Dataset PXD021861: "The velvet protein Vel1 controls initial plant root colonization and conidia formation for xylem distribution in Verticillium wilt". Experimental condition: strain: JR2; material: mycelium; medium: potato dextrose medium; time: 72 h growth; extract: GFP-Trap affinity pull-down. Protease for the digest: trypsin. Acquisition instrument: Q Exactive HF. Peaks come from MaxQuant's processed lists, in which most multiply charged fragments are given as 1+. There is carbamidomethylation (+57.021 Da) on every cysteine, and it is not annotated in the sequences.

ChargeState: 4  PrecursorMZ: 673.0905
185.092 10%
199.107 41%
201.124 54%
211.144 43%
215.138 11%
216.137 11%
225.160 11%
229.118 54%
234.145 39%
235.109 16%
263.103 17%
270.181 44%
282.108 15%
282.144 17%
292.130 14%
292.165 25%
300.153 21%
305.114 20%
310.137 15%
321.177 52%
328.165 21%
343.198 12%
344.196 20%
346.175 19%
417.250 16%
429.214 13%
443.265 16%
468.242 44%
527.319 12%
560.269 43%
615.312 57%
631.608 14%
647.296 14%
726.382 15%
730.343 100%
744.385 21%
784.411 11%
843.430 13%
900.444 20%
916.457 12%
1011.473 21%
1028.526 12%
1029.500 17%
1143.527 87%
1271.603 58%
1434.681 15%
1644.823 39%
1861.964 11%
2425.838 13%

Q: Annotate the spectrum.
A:
y2 234.145
y3 321.177
y4 468.242
y5 615.312
y6 730.343
y7 843.430
y8 900.444
y10 1143.527
y11 1271.603
y12 1434.681
y14 1644.823
b3 270.181
b7 744.385
y2-H2O 216.137
y9-NH3 1011.473
b7-H2O 726.382
b19-NH3(2+) 1029.500
internal-SP 185.092
internal-PT 199.107
internal-VE-CO 201.124
internal-PL 211.144
internal-VE 229.118
internal-FS 235.109
internal-DF 263.103
internal-YK 292.165
internal-PTF-H2O 328.165
internal-PTF 346.175
internal-PTFVD 560.269

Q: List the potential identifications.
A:
1) GIVEPTFVDSPLYKDQGIDFFSSK - firm, 99%

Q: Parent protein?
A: Malate dehydrogenase (BJF96_g5591, A0A2J8CJ05), residues 263 to 286.